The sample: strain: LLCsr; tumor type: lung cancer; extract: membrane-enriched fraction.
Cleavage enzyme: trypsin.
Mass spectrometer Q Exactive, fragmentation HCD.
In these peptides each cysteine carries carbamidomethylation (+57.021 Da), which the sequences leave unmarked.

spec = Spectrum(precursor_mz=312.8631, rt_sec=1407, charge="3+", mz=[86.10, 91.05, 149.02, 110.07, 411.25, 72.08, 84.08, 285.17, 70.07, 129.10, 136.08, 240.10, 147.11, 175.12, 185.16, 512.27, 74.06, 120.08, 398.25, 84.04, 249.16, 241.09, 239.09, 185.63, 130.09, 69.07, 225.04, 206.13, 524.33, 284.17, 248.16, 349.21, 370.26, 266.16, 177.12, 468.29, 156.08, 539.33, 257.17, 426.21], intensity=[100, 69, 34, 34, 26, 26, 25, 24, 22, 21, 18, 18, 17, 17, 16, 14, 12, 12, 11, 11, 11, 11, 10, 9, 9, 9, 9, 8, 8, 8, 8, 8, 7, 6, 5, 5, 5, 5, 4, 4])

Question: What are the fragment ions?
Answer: y1^2 = 74.06 | imm(Q-17) = 84.04 | imm(K-17) = 84.08 | imm(L/I) = 86.10 | imm(H) = 110.07 | y1-18 = 129.10 | y1-17 = 130.09 | y1 = 147.11 | a2 = 257.17 | y2-18 = 266.16 | y2 = 284.17 | b2 = 285.17 | a3 = 370.26 | b3 = 398.25 | y4 = 468.29 | y5 = 539.33

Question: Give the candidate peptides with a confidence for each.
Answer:
#1 RQIAAIHK (prob. 98%)

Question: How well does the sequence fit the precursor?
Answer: Compared with the calculated m/z (312.8628), the error amounts to +1.1 ppm.

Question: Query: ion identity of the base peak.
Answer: m/z: 86.10 | Ion: imm(L/I) | Description: the immonium ion of leucine or isoleucine

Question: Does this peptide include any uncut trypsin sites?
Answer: 1 missed, following R1.